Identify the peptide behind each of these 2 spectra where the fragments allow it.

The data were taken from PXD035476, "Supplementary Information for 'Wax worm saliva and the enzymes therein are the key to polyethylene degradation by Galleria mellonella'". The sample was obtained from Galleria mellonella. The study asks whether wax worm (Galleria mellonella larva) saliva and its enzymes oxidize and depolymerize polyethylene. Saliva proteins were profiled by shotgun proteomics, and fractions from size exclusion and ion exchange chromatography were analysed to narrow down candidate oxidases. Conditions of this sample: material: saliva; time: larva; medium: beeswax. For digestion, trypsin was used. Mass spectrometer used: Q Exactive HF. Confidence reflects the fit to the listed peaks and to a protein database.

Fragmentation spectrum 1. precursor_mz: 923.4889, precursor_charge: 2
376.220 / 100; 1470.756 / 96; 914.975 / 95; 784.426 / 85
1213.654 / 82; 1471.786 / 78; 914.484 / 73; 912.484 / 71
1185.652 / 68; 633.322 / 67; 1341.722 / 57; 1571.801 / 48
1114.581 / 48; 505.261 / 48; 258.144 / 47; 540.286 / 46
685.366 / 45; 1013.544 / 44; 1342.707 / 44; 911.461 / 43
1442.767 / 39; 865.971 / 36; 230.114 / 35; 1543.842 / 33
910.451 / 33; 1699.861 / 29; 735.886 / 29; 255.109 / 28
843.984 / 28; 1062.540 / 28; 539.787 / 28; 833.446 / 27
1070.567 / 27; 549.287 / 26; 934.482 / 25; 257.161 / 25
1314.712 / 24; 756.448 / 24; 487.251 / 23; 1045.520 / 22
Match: DRLQTAVQTTVQETQK
Assignment confidence: 75%
Other possibilities: n/a
Explained peaks: [(376.22, "y3"), (505.26, "y4"), (633.32, "y5"), (833.45, "y7"), (934.48, "y8"), (1062.54, "y9"), (865.97, "y15²⁺"), (685.37, "b6"), (784.43, "b7"), (912.48, "b8"), (1013.54, "b9"), (1114.58, "b10"), (1213.65, "b11"), (1341.72, "b12"), (1470.76, "b13"), (735.89, "b13²⁺"), (1571.80, "b14"), (1699.86, "b15"), (257.16, "y2-H2O"), (258.14, "y2-NH3"), (487.25, "y4-H2O"), (1045.52, "y9-NH3"), (255.11, "b2-NH3"), (549.29, "b10-NH3²⁺"), (1185.65, "a11"), (1442.77, "a13"), (914.48, "parent-H2O²⁺"), (914.98, "parent-NH3²⁺"), (230.11, "internal QT")]

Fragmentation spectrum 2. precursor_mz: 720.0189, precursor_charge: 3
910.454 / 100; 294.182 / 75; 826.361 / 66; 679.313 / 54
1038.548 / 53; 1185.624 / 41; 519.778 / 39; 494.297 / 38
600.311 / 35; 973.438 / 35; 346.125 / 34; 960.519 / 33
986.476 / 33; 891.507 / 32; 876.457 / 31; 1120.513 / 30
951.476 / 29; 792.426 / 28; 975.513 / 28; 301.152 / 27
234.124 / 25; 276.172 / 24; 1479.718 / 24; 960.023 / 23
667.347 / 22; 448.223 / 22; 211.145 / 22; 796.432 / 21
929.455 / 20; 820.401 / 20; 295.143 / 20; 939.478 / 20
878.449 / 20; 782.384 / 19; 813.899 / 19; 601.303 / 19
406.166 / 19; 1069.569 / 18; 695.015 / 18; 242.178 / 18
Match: K(cm)SEEFFFFKDDSVSLFK
Assignment confidence: 75%
Other possibilities: n/a
Explained peaks: [(294.18, "y2"), (494.30, "y4"), (910.45, "y8"), (1038.55, "y9"), (519.78, "y9²⁺"), (1185.62, "y10"), (878.45, "y14²⁺"), (986.48, "y16²⁺"), (826.36, "b6"), (973.44, "b7"), (1120.51, "b8"), (276.17, "y2-H2O"), (295.14, "internal FF"), (346.13, "internal SEE")]